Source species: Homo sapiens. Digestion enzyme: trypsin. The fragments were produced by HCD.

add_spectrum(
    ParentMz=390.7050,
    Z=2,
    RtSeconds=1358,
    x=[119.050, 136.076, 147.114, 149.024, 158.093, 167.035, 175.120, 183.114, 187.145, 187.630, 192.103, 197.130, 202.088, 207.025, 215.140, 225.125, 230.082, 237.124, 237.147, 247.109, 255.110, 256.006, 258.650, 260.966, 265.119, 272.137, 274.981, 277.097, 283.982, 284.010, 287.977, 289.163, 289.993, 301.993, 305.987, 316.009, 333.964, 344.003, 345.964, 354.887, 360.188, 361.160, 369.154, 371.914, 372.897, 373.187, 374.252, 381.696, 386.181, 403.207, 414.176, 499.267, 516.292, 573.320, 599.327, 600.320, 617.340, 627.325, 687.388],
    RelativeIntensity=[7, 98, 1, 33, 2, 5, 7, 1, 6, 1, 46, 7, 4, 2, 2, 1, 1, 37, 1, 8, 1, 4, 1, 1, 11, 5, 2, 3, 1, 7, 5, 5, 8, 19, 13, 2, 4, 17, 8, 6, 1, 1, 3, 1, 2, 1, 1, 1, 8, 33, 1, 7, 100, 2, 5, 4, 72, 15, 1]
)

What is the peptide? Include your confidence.
YTLNNR (0.99)

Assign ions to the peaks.
y1 (175.120) | y2 (289.163) | y3 (403.207) | y4 (516.292) | y4^2 (258.650) | y5 (617.340) | b2 (265.119) | y1-NH3 (158.093) | y2-NH3 (272.137) | y3-NH3 (386.181) | y4-NH3 (499.267) | y5-H2O (599.327) | b2-H2O (247.109) | a2 (237.124) | prec-H2O^2 (381.696) | int. TL-CO (187.145) | int. TL-H2O (197.130) | int. TL (215.140) | immonium Y (136.076)

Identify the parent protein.
Glutamyl aminopeptidase (ENPEP, Q07075), residues 882 to 887.